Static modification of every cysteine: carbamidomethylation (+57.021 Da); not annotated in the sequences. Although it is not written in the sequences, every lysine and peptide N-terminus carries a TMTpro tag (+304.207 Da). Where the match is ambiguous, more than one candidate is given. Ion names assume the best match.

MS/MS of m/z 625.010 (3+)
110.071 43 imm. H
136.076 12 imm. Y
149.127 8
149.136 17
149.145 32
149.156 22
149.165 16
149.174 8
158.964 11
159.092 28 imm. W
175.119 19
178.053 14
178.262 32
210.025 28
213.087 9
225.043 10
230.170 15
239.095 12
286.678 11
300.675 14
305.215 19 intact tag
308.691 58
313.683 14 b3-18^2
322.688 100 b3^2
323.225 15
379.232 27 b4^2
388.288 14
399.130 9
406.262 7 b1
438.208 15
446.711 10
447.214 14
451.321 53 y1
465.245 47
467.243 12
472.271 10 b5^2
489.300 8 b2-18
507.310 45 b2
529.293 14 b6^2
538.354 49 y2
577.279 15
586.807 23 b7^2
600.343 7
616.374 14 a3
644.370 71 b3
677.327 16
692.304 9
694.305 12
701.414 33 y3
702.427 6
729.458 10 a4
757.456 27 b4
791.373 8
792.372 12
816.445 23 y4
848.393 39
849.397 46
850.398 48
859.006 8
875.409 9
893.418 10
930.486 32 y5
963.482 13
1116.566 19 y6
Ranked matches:
1. TTHLWNDYSK - 0.99
Bonds covered: 9 of 9; Protein: Mitochondrial ubiquitin ligase activator of NFKB 1 (Mul1, Q8VCM5); Observed mass: 1872.008 Da

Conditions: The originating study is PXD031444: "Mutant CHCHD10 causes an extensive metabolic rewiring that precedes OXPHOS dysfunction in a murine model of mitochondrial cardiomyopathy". The sample is from Mus musculus. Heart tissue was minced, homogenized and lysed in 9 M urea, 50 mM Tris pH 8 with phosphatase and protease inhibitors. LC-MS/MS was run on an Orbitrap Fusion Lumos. The sample: material: heart. Enzyme used for proteolysis: trypsin. The measurements used Orbitrap Fusion Lumos as the mass spectrometer and HCD for fragmentation.